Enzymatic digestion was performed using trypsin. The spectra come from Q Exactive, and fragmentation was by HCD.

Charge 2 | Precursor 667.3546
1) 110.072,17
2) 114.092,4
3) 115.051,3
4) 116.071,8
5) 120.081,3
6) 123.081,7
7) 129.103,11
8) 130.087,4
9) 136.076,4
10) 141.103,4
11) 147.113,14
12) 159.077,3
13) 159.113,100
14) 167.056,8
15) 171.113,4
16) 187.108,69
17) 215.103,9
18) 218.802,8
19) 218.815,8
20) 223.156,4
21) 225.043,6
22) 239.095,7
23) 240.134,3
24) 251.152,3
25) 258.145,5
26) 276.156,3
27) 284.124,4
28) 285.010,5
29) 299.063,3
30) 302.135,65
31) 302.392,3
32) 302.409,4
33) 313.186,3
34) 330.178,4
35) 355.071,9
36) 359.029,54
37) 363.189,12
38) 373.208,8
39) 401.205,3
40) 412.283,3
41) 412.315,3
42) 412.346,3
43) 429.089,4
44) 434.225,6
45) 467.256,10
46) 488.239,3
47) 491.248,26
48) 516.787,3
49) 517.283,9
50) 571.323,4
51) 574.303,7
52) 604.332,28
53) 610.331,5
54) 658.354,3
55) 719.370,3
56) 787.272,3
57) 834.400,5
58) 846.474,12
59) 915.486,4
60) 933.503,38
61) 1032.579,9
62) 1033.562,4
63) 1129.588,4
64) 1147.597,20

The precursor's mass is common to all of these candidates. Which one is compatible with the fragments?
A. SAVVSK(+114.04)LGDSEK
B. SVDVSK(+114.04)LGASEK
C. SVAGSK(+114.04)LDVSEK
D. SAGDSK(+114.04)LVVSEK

B.

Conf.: 99%
Annotated peaks: 129.103 -> y1-H2O; 130.087 -> y1-NH3; 147.113 -> y1; 159.077 -> int. AS; 159.113 -> a2; 171.113 -> int. LG; 187.108 -> b2; 215.103 -> int. VD; 258.145 -> y2-H2O; 276.156 -> y2; 284.124 -> b3-H2O; 302.135 -> b3; 330.178 -> int. SK(+114.04); 363.189 -> y3; 373.208 -> a4; 401.205 -> b4; 434.225 -> y4; 467.256 -> y8++; 488.239 -> b5; 491.248 -> y5; 516.787 -> y9++; 574.303 -> y10++; 604.332 -> y6; 658.354 -> parent-H2O++; 846.474 -> y7; 915.486 -> y8-H2O; 933.503 -> y8; 1032.579 -> y9; 1129.588 -> y10-H2O; 1147.597 -> y10